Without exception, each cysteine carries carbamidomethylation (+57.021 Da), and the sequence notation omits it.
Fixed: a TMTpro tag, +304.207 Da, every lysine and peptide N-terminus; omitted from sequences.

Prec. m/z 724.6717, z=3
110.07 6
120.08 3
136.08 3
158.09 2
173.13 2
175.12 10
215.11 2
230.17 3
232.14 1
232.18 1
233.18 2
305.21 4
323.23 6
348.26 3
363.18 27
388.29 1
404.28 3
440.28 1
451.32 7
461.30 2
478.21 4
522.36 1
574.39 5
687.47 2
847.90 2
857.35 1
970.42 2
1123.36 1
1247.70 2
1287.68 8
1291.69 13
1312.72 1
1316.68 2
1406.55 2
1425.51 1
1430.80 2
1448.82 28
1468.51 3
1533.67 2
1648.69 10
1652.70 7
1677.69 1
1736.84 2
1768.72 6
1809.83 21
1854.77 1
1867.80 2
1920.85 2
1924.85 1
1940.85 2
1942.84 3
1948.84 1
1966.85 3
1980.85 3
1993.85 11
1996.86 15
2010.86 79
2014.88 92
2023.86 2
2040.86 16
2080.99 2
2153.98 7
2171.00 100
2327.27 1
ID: none found
Observed mass: 2170.993 Da

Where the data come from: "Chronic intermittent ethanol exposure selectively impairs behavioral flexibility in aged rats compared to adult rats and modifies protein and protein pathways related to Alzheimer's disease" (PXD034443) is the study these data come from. The sample comes from Rattus norvegicus. Recorded for this sample: material: hippocampus; time: aged (70 weeks old at start); tmt mix: ethanol gavage and water gavage rats; fraction: 4. Cleaved with trypsin. Data acquired on Q Exactive HF.